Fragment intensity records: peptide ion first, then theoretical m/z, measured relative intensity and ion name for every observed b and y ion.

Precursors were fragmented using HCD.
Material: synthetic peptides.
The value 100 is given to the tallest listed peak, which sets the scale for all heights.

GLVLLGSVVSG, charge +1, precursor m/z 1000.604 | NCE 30
- 171.113 (9) <b2+>,
- 262.140 (5) <y3+>,
- 270.181 (100) <b3+>,
- 383.265 (100) <b4+>,
- 496.349 (41) <b5+>,
- 553.371 (20) <b6+>,
- 618.346 (5) <y7+>,
- 640.403 (29) <b7+>,
- 731.430 (4) <y8+>,
- 739.471 (20) <b8+>,
- 838.540 (7) <b9+>

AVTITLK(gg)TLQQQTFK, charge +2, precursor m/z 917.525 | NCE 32
- 147.113 (19) <y1+>,
- 171.113 (26) <b2+>,
- 272.160 (66) <b3+>,
- 294.181 (20) <y2+>,
- 395.229 (16) <y3+>,
- 486.292 (17) <b5+>,
- 618.341 (11) <y9++>,
- 651.346 (29) <y5+>,
- 674.883 (15) <y10++>,
- 725.407 (13) <y11++>,
- 779.405 (37) <y6+>,
- 892.489 (35) <y7+>,
- 993.536 (100) <y8+>,
- 1235.674 (87) <y9+>,
- 1348.758 (57) <y10+>,
- 1449.806 (68) <y11+>

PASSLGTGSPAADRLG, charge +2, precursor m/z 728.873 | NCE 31
- 169.097 (36) <b2+>,
- 256.129 (33) <b3+>,
- 343.161 (27) <b4+>,
- 345.224 (15) <y3+>,
- 456.245 (16) <b5+>,
- 460.251 (4) <y4+>,
- 513.267 (4) <b6+>,
- 531.289 (7) <y5+>,
- 557.796 (1) <y12++>,
- 602.326 (3) <y6+>,
- 614.314 (5) <b7+>,
- 634.815 (4) <b14++>,
- 644.828 (2) <y14++>,
- 671.336 (3) <b8+>,
- 680.347 (1) <y15++>,
- 691.357 (4) <b15++>,
- 699.378 (48) <y7+>,
- 758.368 (4) <b9+>,
- 786.410 (16) <y8+>,
- 843.432 (47) <y9+>,
- 926.458 (4) <b11+>,
- 944.480 (29) <y10+>,
- 1001.501 (100) <y11+>,
- 1112.522 (1) <b13+>,
- 1114.585 (20) <y12+>,
- 1201.617 (16) <y13+>,
- 1288.649 (23) <y14+>,
- 1359.686 (9) <y15+>

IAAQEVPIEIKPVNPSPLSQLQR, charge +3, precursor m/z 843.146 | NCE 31
- 175.119 (7) <y1+>,
- 185.128 (34) <b2+>,
- 256.166 (10) <b3+>,
- 303.178 (4) <y2+>,
- 384.224 (9) <b4+>,
- 416.262 (2) <y3+>,
- 421.248 (6) <y7++>,
- 513.267 (17) <b5+>,
- 544.320 (1) <y4+>,
- 570.312 (2) <y10++>,
- 612.335 (8) <b6+>,
- 631.352 (6) <y5+>,
- 668.373 (7) <y12++>,
- 732.420 (16) <y13++>,
- 744.436 (2) <y6+>,
- 788.962 (7) <y14++>,
- 841.489 (26) <y7+>,
- 853.483 (6) <y15++>,
- 910.025 (3) <y16++>,
- 928.521 (4) <y8+>,
- 958.552 (72) <y17++>,
- 1008.086 (12) <y18++>,
- 1025.574 (39) <y9+>,
- 1064.599 (2) <b10+>,
- 1072.607 (6) <y19++>,
- 1136.637 (2) <y20++>,
- 1139.617 (13) <y10+>,
- 1172.155 (4) <y21++>,
- 1238.685 (3) <y11+>,
- 1335.738 (100) <y12+>,
- 1463.833 (12) <y13+>,
- 1576.917 (3) <y14+>,
- 1705.960 (1) <y15+>,
- 1916.096 (2) <y17+>

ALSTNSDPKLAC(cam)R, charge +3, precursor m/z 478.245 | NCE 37
- 175.119 (10) <y1+>,
- 185.128 (14) <b2+>,
- 324.187 (5) <y5++>,
- 335.150 (5) <y2+>,
- 372.713 (44) <y6++>,
- 373.208 (15) <b4+>,
- 406.187 (22) <y3+>,
- 473.742 (4) <y8++>,
- 519.271 (49) <y4+>,
- 530.764 (8) <y9++>,
- 581.288 (6) <y10++>,
- 624.804 (15) <y11++>,
- 647.366 (19) <y5+>,
- 744.419 (100) <y6+>,
- 859.445 (8) <y7+>,
- 946.477 (9) <y8+>,
- 1060.520 (8) <y9+>

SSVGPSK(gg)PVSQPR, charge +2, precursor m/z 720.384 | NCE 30
- 175.071 (4) <b2+>,
- 175.119 (2) <y1+>,
- 272.172 (11) <y2+>,
- 274.140 (2) <b3+>,
- 331.161 (6) <b4+>,
- 400.230 (4) <y3+>,
- 463.264 (5) <y7++>,
- 487.262 (12) <y4+>,
- 506.780 (3) <y8++>,
- 515.246 (1) <b6+>,
- 555.307 (53) <y9++>,
- 583.817 (59) <y10++>,
- 586.331 (3) <y5+>,
- 633.352 (20) <y11++>,
- 676.868 (4) <y12++>,
- 683.383 (100) <y6+>,
- 757.384 (13) <b7+>,
- 925.521 (9) <y7+>,
- 953.505 (2) <b9+>,
- 1012.553 (9) <y8+>,
- 1040.537 (1) <b10+>,
- 1109.606 (22) <y9+>,
- 1166.628 (22) <y10+>,
- 1168.596 (2) <b11+>,
- 1265.696 (1) <y11+>